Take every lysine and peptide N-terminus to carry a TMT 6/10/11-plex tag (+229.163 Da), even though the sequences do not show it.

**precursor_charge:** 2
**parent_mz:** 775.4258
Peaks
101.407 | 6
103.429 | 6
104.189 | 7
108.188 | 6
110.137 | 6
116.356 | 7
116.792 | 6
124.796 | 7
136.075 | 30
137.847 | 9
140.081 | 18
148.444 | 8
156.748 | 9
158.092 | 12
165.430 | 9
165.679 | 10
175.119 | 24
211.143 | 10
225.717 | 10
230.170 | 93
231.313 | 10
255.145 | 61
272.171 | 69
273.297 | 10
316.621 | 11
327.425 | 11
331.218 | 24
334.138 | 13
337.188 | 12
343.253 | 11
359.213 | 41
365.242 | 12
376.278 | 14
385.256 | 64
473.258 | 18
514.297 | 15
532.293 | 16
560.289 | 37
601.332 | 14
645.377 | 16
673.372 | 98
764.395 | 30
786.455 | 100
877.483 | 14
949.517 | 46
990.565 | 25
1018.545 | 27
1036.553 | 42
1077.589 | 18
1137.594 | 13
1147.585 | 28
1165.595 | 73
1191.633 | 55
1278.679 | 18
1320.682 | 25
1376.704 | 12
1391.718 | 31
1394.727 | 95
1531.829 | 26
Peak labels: Y immonium at 136.075 | y1-NH3 at 158.092 | y1 at 175.119 | internal IP at 211.143 | tag ion at 230.170 | y2-NH3 at 255.145 | y2 at 272.171 | a1 at 331.218 | b1 at 359.213 | y3 at 385.256 | b2 at 473.258 | y4 at 514.297 | a3 at 532.293 | b3 at 560.289 | y5 at 601.332 | a4 at 645.377 | b4 at 673.372 | y6 at 764.395 | b5 at 786.455 | y7 at 877.483 | b6 at 949.517 | y8 at 990.565 | b7-H2O at 1018.545 | b7 at 1036.553 | y9 at 1077.589 | a8 at 1137.594 | b8-H2O at 1147.585 | b8 at 1165.595 | y10 at 1191.633 | b9 at 1278.679
Candidates: {"ENSLLYSEIPR": 0.99}
Modifications: only the fixed ones; Calculated mass: 1548.8351 Da; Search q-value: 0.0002; Precursor neutral mass: 1548.837 Da

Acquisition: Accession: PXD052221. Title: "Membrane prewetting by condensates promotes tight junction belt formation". The sample derives from Canis lupus familiaris. The sample: strain: MDCK-II. enzyme=trypsin. Instrument | Orbitrap Fusion Lumos.